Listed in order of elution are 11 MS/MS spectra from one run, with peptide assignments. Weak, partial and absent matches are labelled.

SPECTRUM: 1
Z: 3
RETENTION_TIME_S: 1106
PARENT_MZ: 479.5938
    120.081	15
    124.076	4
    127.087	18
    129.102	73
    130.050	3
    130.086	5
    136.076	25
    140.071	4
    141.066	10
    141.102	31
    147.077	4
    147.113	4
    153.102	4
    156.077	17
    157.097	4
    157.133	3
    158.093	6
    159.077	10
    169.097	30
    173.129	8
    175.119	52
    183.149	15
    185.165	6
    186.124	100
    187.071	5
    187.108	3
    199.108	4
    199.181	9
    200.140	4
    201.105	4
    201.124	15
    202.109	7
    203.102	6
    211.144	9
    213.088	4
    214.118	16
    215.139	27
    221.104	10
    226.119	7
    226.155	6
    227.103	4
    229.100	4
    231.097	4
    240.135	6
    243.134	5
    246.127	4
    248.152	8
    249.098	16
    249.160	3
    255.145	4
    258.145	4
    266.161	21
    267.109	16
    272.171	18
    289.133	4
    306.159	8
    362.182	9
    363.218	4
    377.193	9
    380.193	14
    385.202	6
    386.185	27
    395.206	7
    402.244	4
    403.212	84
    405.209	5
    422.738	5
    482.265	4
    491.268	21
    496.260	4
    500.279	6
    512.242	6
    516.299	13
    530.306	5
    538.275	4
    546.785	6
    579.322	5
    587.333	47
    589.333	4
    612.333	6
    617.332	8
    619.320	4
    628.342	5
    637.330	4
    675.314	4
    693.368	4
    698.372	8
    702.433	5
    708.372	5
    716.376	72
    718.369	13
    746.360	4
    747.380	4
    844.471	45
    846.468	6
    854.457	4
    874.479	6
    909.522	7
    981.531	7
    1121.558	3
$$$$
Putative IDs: {"NVLEHKEAIPMR": 0.99}
Error: -0.7 ppm | Matched intensity: 57% | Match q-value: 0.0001 | Termini: one end was not made by the enzyme
Assignments:
- y(1)-NH3, 158.09
- y(1), 175.12
- internal-IP-CO, 183.15
- a(2), 186.12
- internal-PM-CO, 201.11
- y(3)++, 202.11
- internal-IP, 211.14
- b(2), 214.12
- internal-LE-CO, 215.14
- internal-PM, 229.10
- internal-KE-H2O, 240.14
- internal-LE, 243.13
- internal-EH-H2O, 249.10
- internal-KE, 258.15
- internal-HK, 266.16
- internal-EH, 267.11
- y(2)-NH3, 289.13
- y(2), 306.16
- internal-LEH-H2O, 362.18
- internal-EHK-H2O, 377.19
- internal-LEH, 380.19
- y(3)-H2O, 385.20
- y(3)-NH3, 386.19
- internal-EHK, 395.21
- y(3), 403.21
- y(7)++, 422.74
- y(8)-H2O++, 482.27
- y(8)++, 491.27
- y(4), 516.30
- y(9)-H2O++, 546.79
- y(5), 587.33
- y(10)++, 612.33
- y(6), 716.38
- y(7), 844.47
- y(8), 981.53

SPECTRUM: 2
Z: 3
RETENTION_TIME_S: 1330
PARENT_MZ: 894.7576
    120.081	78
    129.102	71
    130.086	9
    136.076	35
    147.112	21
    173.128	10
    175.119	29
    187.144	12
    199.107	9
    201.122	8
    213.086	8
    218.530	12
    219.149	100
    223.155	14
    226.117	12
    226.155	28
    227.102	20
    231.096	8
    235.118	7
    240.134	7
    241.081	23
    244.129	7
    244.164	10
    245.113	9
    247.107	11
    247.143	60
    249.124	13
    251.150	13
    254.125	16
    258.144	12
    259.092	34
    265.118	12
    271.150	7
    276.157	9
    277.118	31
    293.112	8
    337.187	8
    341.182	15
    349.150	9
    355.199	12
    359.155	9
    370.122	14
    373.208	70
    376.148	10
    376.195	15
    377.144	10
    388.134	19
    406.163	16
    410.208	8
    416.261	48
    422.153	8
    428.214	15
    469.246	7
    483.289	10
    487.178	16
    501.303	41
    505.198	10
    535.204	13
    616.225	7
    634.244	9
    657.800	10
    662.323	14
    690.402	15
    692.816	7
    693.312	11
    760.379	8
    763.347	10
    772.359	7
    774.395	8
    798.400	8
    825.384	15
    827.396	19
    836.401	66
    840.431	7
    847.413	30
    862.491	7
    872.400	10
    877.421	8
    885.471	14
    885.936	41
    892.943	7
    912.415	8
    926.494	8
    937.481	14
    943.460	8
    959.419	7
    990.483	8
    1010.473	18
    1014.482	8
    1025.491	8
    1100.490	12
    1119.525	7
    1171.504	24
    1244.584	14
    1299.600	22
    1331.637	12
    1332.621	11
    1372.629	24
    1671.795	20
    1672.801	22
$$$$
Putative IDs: {"VFEEEYTIPKDSPHYSGSDKPEK": 0.99}
Error: +0.5 ppm | Matched intensity: 50% | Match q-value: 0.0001 | Termini: one end was not made by the enzyme
Assignments:
- immonium F, 120.08
- y(1)-H2O, 129.10
- y(1)-NH3, 130.09
- immonium Y, 136.08
- y(1), 147.11
- a(2), 219.15
- b(2), 247.14
- y(2)-H2O, 258.14
- y(2), 276.16
- internal-PKD, 341.18
- y(3)-H2O, 355.20
- internal-EEE-H2O, 370.12
- y(3), 373.21
- internal-EEE, 388.13
- internal-FEE, 406.16
- internal-EEY, 422.15
- internal-PKDS, 428.21
- y(4)-H2O, 483.29
- y(4), 501.30
- internal-FEEE, 535.20
- y(12)-NH3++, 657.80
- internal-PKDSPH, 662.32
- y(7), 760.38
- y(15)-H2O++, 827.40
- y(15)++, 836.40
- y(8), 847.41
- y(16)++, 892.94
- y(17)++, 943.46
- y(9), 1010.47
- y(11), 1244.58
- y(12), 1331.64
- y(15), 1671.80
- b(14), 1672.80

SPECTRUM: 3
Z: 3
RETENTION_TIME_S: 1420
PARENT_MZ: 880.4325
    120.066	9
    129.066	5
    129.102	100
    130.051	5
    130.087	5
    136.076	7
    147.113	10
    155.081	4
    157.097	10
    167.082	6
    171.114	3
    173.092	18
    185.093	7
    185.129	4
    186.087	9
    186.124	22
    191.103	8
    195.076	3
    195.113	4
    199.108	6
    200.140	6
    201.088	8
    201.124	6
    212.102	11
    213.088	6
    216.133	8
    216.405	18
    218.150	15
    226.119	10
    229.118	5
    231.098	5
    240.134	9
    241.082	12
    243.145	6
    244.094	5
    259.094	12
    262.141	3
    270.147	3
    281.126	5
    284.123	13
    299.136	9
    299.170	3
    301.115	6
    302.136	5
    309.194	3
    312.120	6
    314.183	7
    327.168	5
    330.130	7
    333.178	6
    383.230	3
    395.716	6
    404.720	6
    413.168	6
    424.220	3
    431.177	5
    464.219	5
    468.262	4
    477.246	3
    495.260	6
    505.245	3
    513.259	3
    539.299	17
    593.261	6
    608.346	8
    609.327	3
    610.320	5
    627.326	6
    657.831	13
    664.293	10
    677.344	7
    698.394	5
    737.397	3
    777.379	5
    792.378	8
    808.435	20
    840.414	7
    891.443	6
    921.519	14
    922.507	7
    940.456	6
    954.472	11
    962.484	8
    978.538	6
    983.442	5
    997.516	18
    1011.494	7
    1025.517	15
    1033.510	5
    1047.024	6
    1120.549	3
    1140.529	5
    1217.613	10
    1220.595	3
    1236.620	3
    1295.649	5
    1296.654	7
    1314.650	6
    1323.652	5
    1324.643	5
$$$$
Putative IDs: {"AGGKPGAPTAIGQGTNADKVDQGVEEAT": 0.90}
Error: -2.9 ppm | Matched intensity: 19% | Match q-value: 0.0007 | Termini: one end was not made by the enzyme
Assignments:
- y(1), 120.07
- b(2), 129.07
- y(2)-H2O, 173.09
- b(3), 186.09
- y(2), 191.10
- b(6)-NH3++, 226.12
- y(3)-H2O, 302.14
- b(4), 314.18
- b(10)-H2O++, 395.72
- b(10)++, 404.72
- y(4)-H2O, 431.18
- b(6), 468.26
- b(7), 539.30
- b(9), 737.40
- b(10), 808.44
- b(11), 921.52
- b(12), 978.54

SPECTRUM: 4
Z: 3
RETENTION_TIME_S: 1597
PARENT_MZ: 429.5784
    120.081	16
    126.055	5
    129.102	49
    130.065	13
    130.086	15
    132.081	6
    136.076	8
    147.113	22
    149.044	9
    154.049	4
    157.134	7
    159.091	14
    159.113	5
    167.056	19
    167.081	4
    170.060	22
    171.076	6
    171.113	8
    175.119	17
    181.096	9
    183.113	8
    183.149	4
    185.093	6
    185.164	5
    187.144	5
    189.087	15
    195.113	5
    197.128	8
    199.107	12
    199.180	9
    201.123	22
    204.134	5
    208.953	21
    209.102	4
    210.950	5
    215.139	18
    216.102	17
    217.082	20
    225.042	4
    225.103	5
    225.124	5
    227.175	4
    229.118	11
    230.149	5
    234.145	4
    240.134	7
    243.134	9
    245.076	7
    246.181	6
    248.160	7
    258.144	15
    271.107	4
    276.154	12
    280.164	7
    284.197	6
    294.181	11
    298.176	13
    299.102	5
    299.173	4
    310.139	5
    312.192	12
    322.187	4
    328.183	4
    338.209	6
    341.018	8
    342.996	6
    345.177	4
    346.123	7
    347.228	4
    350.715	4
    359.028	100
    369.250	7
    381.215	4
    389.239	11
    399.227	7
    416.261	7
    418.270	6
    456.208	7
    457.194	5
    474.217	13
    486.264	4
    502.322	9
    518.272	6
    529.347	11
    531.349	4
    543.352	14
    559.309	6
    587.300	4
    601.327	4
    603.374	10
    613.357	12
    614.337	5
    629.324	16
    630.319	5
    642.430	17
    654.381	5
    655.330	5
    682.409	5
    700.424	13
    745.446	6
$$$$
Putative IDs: {"KTDEIPTLLEK": 0.99}
Error: +0.3 ppm | Matched intensity: 21% | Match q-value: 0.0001 | Termini: one end was not made by the enzyme
Assignments:
- y(1)-H2O, 129.10
- y(1)-NH3, 130.09
- y(1), 147.11
- b(2), 230.15
- y(2)-H2O, 258.14
- y(2), 276.15
- b(3), 345.18
- y(6)++, 350.72
- y(3), 389.24
- b(4)-H2O, 456.21
- b(4)-NH3, 457.19
- b(4), 474.22
- y(4), 502.32
- a(5), 559.31
- b(5), 587.30
- y(5), 603.37
- y(6)-H2O, 682.41
- y(6), 700.42

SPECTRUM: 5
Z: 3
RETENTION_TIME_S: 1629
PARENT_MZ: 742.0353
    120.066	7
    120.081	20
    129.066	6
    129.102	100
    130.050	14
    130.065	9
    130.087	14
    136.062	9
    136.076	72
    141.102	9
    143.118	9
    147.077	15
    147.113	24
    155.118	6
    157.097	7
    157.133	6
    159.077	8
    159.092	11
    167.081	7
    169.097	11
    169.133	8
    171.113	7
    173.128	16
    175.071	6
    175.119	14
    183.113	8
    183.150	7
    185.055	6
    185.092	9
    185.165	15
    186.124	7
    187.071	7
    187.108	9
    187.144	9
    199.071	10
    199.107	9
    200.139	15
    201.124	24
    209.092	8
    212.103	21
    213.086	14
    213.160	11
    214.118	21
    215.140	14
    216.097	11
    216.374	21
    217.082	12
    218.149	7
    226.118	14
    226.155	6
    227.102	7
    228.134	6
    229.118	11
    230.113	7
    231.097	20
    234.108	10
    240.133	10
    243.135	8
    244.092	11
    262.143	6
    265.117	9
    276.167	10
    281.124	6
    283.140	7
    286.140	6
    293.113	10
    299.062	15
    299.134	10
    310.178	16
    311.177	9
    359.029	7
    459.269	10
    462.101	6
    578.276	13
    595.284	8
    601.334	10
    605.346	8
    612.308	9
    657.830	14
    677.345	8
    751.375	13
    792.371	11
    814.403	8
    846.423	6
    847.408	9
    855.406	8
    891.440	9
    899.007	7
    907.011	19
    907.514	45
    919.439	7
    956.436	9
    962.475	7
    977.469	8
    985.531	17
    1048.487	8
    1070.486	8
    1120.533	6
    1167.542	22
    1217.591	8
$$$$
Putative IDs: {"VNVNNAPNSPPSAAVDSNTLDK": 0.90}
Error: +3.3 ppm | Matched intensity: 20% | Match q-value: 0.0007 | Termini: one end was not made by the enzyme
Assignments:
- y(1)-H2O, 129.10
- y(1)-NH3, 130.09
- y(1), 147.11
- a(2), 186.12
- b(2), 214.12
- b(6)-NH3, 595.28
- b(6), 612.31
- y(13)++, 657.83
- y(6), 677.35
- y(7), 792.37
- y(8), 891.44
- y(9), 962.48
- y(12), 1217.59

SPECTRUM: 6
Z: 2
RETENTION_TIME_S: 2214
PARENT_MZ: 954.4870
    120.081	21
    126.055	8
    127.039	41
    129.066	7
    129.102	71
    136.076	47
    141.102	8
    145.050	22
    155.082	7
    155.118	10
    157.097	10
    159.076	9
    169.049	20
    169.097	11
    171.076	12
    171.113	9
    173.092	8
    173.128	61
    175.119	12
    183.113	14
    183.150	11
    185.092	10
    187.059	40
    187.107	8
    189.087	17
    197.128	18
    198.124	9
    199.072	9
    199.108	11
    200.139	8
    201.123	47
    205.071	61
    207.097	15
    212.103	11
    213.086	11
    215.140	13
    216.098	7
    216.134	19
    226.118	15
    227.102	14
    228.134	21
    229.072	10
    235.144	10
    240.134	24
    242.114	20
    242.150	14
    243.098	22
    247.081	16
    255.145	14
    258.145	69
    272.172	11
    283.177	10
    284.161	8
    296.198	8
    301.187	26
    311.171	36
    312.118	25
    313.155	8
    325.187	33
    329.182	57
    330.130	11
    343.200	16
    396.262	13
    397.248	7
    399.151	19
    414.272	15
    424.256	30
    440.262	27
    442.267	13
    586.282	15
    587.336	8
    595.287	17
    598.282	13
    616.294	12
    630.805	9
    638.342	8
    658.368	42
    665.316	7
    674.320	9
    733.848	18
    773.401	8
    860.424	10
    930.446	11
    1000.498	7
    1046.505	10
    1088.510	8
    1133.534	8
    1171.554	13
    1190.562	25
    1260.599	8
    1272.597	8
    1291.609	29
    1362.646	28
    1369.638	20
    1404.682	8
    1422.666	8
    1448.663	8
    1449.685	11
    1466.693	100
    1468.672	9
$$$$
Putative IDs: {"TVGALPPTWRYESATAST": 0.85}
Error: +8.9 ppm | Matched intensity: 38% | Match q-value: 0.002 | Termini: one end was not made by the enzyme
Assignments:
- immonium Y, 136.08
- a(2), 173.13
- b(2)-H2O, 183.11
- y(2)-H2O, 189.09
- b(2), 201.12
- y(2), 207.10
- internal-VGA, 228.13
- b(3)-H2O, 240.13
- internal-GAL, 242.15
- b(3), 258.15
- a(4), 301.19
- b(4)-H2O, 311.17
- b(4), 329.18
- a(5), 414.27
- b(5)-H2O, 424.26
- b(5), 442.27
- y(10)++, 586.28
- internal-PPTWR, 638.34
- y(13)++, 733.85
- y(10), 1171.55
- y(11), 1272.60
- y(12), 1369.64
- y(13)-H2O, 1448.66
- y(13)-NH3, 1449.69
- y(13), 1466.69

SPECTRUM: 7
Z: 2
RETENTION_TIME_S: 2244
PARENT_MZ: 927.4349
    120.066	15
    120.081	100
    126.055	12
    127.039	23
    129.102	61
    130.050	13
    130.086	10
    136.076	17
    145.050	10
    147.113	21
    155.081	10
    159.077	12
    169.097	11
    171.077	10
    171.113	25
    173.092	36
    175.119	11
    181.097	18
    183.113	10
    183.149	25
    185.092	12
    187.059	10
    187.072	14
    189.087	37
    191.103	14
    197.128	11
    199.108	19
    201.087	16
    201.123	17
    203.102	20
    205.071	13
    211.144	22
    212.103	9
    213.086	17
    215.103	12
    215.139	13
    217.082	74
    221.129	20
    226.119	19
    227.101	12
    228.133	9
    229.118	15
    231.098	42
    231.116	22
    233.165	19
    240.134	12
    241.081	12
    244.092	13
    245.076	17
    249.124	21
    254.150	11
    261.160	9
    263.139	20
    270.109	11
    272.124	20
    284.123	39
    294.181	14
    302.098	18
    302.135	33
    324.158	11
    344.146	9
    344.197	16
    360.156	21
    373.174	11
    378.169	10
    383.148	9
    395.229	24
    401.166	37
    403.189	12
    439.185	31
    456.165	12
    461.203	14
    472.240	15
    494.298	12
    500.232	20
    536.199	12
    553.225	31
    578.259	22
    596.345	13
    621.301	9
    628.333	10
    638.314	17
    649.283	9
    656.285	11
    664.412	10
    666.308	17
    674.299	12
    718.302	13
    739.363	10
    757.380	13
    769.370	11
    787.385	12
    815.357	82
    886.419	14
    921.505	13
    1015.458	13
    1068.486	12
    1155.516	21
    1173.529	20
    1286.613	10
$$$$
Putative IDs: {"VGDEVKEEEGTLFTEAT": 0.99}
Error: -1.4 ppm | Matched intensity: 30% | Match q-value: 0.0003 | Termini: one end was not made by the enzyme
Assignments:
- y(1), 120.07
- immonium F, 120.08
- a(2), 129.10
- y(2)-H2O, 173.09
- y(2), 191.10
- b(3), 272.12
- internal-GDE, 302.10
- y(3)-H2O, 302.14
- internal-DEV, 344.15
- internal-FTE-H2O, 360.16
- a(4), 373.17
- internal-FTE, 378.17
- b(4), 401.17
- y(4)-H2O, 403.19
- a(5), 472.24
- b(5), 500.23
- b(11)-H2O++, 578.26
- b(6), 628.33
- b(7)-H2O, 739.36
- b(7), 757.38
- b(8), 886.42
- b(9), 1015.46
- b(11)-H2O, 1155.52
- b(11), 1173.53
- b(12), 1286.61

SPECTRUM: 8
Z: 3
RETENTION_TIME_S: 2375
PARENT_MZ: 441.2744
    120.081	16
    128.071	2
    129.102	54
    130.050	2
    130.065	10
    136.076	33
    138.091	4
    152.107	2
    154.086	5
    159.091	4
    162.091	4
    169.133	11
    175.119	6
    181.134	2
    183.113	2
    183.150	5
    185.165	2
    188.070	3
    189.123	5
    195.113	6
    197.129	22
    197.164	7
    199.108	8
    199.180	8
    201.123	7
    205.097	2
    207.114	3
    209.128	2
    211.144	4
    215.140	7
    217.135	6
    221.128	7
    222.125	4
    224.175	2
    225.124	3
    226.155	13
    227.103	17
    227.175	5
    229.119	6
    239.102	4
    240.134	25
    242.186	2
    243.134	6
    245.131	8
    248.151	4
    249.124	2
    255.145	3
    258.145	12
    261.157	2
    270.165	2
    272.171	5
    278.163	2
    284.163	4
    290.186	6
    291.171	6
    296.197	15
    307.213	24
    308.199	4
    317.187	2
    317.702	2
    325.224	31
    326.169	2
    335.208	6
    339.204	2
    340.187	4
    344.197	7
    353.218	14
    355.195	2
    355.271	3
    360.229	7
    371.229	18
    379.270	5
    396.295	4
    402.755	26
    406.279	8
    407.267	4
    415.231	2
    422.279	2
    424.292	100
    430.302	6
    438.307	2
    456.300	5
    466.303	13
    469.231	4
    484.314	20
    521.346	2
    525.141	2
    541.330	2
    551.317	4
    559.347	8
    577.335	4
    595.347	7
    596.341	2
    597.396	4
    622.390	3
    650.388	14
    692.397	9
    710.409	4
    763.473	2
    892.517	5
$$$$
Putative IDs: none found

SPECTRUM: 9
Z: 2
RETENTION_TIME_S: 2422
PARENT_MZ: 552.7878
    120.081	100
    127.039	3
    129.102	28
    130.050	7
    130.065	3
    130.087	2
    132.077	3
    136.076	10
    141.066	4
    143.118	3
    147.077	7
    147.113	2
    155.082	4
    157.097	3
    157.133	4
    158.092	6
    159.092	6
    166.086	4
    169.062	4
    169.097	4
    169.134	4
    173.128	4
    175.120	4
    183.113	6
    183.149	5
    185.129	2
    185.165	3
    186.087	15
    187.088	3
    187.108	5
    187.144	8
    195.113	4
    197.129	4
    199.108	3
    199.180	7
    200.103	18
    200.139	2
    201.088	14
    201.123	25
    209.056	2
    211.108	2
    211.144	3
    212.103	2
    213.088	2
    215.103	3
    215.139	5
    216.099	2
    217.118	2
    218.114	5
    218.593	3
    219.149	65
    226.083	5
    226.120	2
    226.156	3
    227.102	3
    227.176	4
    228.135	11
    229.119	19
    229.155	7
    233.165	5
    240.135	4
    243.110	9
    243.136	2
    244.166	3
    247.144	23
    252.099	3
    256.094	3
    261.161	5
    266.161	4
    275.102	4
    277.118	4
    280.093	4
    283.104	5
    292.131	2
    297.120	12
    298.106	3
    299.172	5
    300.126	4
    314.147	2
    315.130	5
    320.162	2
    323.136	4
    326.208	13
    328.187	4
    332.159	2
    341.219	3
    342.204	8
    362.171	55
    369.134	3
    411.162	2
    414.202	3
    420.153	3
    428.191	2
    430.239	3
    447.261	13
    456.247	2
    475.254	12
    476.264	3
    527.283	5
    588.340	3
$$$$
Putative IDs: {"FVDIINANQA": 0.99}
Error: -0.1 ppm | Matched intensity: 45% | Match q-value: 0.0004 | Termini: one end was not made by the enzyme
Assignments:
- immonium F, 120.08
- y(2)-H2O, 200.10
- y(2)-NH3, 201.09
- y(2), 218.11
- a(2), 219.15
- b(2), 247.14
- internal-INA, 299.17
- y(3)-H2O, 314.15
- y(3)-NH3, 315.13
- internal-VDI, 328.19
- y(3), 332.16
- internal-IIN, 341.22
- internal-DII, 342.20
- b(3), 362.17
- internal-NANQ, 428.19
- a(4), 447.26
- internal-DIIN, 456.25
- b(4), 475.25
- b(5), 588.34

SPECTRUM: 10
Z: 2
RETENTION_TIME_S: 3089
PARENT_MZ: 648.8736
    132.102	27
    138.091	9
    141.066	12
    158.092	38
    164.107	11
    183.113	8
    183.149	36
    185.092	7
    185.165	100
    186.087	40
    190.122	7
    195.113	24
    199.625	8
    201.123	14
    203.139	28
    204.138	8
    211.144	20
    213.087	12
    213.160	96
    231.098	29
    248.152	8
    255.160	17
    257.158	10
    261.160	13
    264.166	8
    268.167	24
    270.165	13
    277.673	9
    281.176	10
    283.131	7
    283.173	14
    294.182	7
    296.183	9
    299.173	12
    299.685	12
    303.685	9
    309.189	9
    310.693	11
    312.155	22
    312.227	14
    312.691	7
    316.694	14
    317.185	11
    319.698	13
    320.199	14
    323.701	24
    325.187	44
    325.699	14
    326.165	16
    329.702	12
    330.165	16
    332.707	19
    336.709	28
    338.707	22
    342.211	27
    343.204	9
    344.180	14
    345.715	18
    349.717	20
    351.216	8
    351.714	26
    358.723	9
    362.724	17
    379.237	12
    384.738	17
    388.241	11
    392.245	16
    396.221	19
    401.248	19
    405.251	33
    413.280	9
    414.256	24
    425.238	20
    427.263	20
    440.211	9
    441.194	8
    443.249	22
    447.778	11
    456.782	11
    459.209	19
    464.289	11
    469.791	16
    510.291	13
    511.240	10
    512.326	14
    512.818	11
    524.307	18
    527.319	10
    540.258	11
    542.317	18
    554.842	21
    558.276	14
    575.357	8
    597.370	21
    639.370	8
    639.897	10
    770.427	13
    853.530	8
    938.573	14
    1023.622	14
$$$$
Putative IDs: {"VIVTEIDPINAL": 0.75, "VLVTEIDPINAL": 0.25}
Assignments (best match):
- y(1), 132.10
- a(2), 185.17
- y(2), 203.14
- b(2), 213.16
- y(3)-H2O, 299.17
- internal-VTE-H2O, 312.16
- b(3), 312.23
- y(3), 317.19
- internal-PIN, 325.19
- internal-VTE, 330.17
- internal-TEI, 344.18
- internal-PINA, 396.22
- b(4), 413.28
- internal-DPIN, 440.21
- internal-IVTE, 443.25
- internal-TEID, 459.21
- y(5)-NH3, 510.29
- b(5)-H2O, 524.31
- y(5), 527.32
- b(5), 542.32
- b(7), 770.43

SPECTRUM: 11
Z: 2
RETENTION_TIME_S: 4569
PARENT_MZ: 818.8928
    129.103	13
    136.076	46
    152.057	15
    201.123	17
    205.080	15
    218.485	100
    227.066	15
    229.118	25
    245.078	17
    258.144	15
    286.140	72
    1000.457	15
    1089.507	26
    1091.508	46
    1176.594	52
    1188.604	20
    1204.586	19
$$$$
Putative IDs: {"DGLYVSERGNIVEDA": 0.90}
Error: -1.8 ppm | Matched intensity: 73% | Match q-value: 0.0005 | Termini: one end was not made by the enzyme
Assignments:
- immonium Y, 136.08
- internal-VE-CO, 201.12
- y(2), 205.08
- internal-ED-H2O, 227.07
- internal-VE, 229.12
- internal-ED, 245.08
- a(3), 258.14
- b(3), 286.14
- y(10), 1089.51
- b(10), 1091.51
- a(11), 1176.59
- y(11), 1188.60
- b(11), 1204.59

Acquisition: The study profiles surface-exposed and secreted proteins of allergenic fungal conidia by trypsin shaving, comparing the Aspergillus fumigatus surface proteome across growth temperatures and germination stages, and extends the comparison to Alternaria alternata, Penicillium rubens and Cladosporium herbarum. Sample conditions: organism: Alternaria alternata; material: resting conidia. Cleavage enzyme: trypsin. Run on Q Exactive.